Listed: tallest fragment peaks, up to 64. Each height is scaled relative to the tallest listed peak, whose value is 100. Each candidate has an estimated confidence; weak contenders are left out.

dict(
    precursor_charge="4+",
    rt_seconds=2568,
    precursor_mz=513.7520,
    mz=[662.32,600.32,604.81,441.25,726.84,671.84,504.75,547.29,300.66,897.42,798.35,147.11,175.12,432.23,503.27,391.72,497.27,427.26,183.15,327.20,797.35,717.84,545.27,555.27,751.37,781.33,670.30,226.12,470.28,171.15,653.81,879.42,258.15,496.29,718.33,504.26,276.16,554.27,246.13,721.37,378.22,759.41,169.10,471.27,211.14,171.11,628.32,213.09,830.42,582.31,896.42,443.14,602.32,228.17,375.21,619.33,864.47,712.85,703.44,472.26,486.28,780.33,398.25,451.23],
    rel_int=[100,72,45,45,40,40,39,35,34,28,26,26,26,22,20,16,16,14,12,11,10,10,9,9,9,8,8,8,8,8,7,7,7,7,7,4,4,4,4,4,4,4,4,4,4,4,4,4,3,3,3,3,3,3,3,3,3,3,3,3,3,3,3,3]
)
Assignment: RKRPDEVPDDDEPAGPMK
Chance of being right: 99%
Monoisotopic mass: 2050.9742 Da; Mass error: +2.3 ppm; Matched intensity: 59%; Bond coverage: 11 of 17; Species: Mus musculus; Measured neutral mass: 2050.979 Da; Residues whose order the peaks leave open: R1-D5, P8-D9, P16-M17
Identified fragments: 147.11 -> y(1), 169.10 -> internal PA, 213.09 -> internal PD, 226.12 -> internal PAG, 300.66 -> y(6) 2+, 327.20 -> b(5) 2+, 375.21 -> y(3), 391.72 -> b(6) 2+, 432.23 -> y(4), 441.25 -> b(7) 2+, 443.14 -> internal PDDD, 503.27 -> y(5), 547.29 -> b(9) 2+, 600.32 -> y(6), 604.81 -> b(10) 2+, 653.81 -> b(11)-NH3 2+, 662.32 -> b(11) 2+, 717.84 -> b(12)-H2O 2+, 718.33 -> b(12)-NH3 2+, 726.84 -> b(12) 2+, 864.47 -> b(7)-NH3, 879.42 -> b(16)-NH3 2+

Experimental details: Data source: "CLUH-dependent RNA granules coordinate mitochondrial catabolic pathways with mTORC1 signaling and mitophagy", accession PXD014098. Organism: Mus musculus. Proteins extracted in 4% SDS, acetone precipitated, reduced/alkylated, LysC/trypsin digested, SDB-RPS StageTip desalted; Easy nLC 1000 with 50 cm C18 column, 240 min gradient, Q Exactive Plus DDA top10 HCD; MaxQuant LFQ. Sample details: material: primary hepatocytes; genotype: liver-specific Cluh knockout. Enzyme: trypsin. The peptide ions were fragmented by HCD.